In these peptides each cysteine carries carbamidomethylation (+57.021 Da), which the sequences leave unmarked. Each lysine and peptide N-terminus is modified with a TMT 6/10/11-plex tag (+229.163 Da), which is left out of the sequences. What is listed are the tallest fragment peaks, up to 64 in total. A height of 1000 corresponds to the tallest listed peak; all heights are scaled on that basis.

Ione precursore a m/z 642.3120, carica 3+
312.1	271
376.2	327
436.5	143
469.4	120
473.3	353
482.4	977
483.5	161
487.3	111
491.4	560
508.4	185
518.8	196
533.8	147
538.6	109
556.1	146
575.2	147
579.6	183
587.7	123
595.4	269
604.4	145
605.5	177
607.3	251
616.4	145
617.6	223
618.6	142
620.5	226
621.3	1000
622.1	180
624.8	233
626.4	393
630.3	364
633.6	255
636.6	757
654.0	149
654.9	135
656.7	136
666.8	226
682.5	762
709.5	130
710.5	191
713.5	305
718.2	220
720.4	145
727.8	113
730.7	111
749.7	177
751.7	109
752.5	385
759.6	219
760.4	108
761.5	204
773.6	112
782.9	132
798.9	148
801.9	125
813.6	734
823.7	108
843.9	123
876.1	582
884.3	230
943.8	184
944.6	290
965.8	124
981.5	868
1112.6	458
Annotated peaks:
mz,ion
312.1,y2
482.4,y4
595.4,y5
682.5,y6
813.6,y7
944.6,y8
587.7,y10^2
709.5,y12^2
508.4,b2
621.3,b3
752.5,b4
981.5,b6
1112.6,b7
876.1,b13^2
713.5,b10-H2O^2
636.6,prec-H2O^3
483.5,y4 M+1
622.1,b3 M+1
Possible identities:
  YDLMNDMMSLGIHR (prob. 0.99)
Mods: only the fixed ones; Intensity explained: 49%; Backbone bonds with an ion: 10 of 13; Source protein: 2-methoxy-6-polyprenyl-1,4-benzoquinol methylase, mitochondrial (Coq5, Q9CXI0); Residues: 79-92; Residues whose order the peaks leave open: Y1-D2, N5-D6, G11-I12

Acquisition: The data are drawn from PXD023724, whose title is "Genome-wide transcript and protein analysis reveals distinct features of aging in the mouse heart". Species: Mus musculus. Recorded for this sample: strain: Diversity Outbred; material: heart; mixed in run: 10 mice of ages 6, 12 and 18 months, both sexes. The protease used was trypsin. Acquisition: CID on Orbitrap Fusion. Low-resolution MS/MS; allow 0.5 m/z on fragment masses.